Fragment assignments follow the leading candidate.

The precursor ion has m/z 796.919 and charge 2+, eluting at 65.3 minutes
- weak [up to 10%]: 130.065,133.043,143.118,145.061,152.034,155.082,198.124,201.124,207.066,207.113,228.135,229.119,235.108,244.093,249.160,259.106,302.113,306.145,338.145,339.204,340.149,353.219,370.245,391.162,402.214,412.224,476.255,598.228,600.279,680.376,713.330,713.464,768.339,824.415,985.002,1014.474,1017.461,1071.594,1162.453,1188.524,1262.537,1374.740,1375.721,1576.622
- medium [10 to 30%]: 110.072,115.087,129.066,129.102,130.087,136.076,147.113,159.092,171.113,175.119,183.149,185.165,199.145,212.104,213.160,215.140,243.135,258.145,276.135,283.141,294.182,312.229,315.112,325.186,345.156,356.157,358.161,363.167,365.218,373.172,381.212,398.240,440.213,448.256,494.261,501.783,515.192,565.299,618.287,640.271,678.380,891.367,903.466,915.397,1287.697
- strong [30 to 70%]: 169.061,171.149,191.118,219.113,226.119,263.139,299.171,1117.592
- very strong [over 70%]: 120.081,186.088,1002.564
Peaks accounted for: 147.113 = y1 +K, 294.182 = y2 +F, 365.218 = y3 +A, 494.261 = y4 +E, 565.299 = y5 +A, 678.380 = y6 +I, 1002.564 = y9 +PNI, 501.783 = y9(2+), 1117.592 = y10 +D, 1287.697 = y12 +GI, 1374.740 = y13 +S, 219.113 = b2 +AF, 306.145 = b3 +S, 363.167 = b4 +G, 476.255 = b5 +I, 129.102 = y1-H2O, 130.087 = y1-NH3, 345.156 = b4-H2O, 191.118 = a2, 448.256 = a5, 258.145 = internal SGI, 325.186 = internal PNI, 373.172 = internal SGID, 440.213 = internal IDPN, 120.081 = Imm-F
Peptide call: AFSGIDPNIIAEAFK
Estimated confidence: confident
PTMs: none
Elemental formula: C74H113N17O22
Matched intensity: 37%
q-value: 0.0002

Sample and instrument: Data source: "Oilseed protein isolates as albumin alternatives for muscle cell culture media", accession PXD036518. Sample conditions: organism: Brassica napus; material: rapeseed protein isolate; extract: alkaline extraction, acid precipitation, soluble at pH 7.2, ultrafiltration 3 kDa. Enzyme: trypsin. Fragmentation: HCD; instrument: Orbitrap Exploris 480.